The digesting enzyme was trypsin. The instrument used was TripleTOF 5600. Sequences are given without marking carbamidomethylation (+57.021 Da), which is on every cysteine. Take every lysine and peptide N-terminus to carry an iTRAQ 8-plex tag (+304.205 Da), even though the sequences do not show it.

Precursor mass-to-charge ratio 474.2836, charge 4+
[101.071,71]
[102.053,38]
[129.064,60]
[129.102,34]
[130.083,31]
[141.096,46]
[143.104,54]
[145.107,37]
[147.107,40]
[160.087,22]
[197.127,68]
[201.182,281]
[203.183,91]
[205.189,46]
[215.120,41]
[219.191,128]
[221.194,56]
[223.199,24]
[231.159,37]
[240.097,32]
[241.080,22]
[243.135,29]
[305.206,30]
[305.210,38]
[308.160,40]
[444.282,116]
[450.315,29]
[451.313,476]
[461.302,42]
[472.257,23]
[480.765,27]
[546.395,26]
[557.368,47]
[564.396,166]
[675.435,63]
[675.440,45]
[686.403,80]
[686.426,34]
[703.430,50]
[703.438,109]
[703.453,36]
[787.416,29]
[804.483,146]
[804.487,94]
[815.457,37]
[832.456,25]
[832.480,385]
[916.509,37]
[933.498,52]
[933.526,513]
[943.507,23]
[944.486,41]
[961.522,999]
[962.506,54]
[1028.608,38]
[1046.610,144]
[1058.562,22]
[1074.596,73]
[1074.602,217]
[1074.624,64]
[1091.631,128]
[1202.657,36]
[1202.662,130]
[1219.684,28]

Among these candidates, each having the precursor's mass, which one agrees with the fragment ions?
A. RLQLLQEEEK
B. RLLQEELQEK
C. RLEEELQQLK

C.

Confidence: 99%
What each peak is:
101.071,imm(Q)
102.053,imm(E)
231.159,b1++
243.135,internal LE
305.210,whole tag
451.313,y1
472.257,b5-H2O++
546.395,a2
557.368,b2-NH3
564.396,y2
675.435,y3-NH3
675.440,a3
686.403,b3-NH3
703.438,b3
804.483,a4
815.457,b4-NH3
832.480,b4
933.526,a5
943.507,b5-H2O
944.486,b5-NH3
961.522,b5
1046.610,a6
1074.602,b6
1202.662,b7